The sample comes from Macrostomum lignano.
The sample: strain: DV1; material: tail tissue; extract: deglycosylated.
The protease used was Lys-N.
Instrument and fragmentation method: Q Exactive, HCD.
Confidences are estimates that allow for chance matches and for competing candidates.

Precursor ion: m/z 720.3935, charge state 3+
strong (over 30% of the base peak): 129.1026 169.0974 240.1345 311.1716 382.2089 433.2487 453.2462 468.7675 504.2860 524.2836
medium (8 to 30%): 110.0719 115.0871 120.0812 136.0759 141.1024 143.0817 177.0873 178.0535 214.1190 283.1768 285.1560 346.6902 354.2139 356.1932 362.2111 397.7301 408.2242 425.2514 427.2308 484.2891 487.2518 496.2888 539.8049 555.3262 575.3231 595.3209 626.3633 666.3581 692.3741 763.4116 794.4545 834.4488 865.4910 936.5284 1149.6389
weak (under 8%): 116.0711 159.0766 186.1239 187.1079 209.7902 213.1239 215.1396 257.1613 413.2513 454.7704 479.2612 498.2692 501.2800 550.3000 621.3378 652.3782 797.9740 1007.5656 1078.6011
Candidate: KAAAAAAAPAAAAAAPAAAAAAPAAAAS, probability 90%
Modified residues: none
Theoretical neutral mass: 2158.1495 Da
Share of listed intensity explained: 62%
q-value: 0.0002
Protein match: H15 domain-containing protein (BOX15_Mlig024387g1, A0A267FG29)
Residues: 152-179
Protein's organism: Macrostomum lignano
Measured neutral mass: 2158.159 Da
Fragment matches:
| m/z | ion |
|---|---|
| 177.09 | y(2) |
| 487.25 | y(6) |
| 413.25 | b(5) |
| 484.29 | b(6) |
| 555.33 | b(7) |
| 626.36 | b(8) |
| 362.21 | b(9)++ |
| 794.45 | b(10) |
| 397.73 | b(10)++ |
| 865.49 | b(11) |
| 433.25 | b(11)++ |
| 936.53 | b(12) |
| 468.77 | b(12)++ |
| 1007.57 | b(13) |
| 504.29 | b(13)++ |
| 1078.60 | b(14) |
| 539.80 | b(14)++ |
| 1149.64 | b(15) |
| 575.32 | b(15)++ |
| 159.08 | y(2)-H2O |
| 214.12 | int AAA |
| 240.13 | int AAP |
| 285.16 | int AAAA |
| 311.17 | int AAAP |
| 382.21 | int PAAAA |
| 453.25 | int PAAAAA |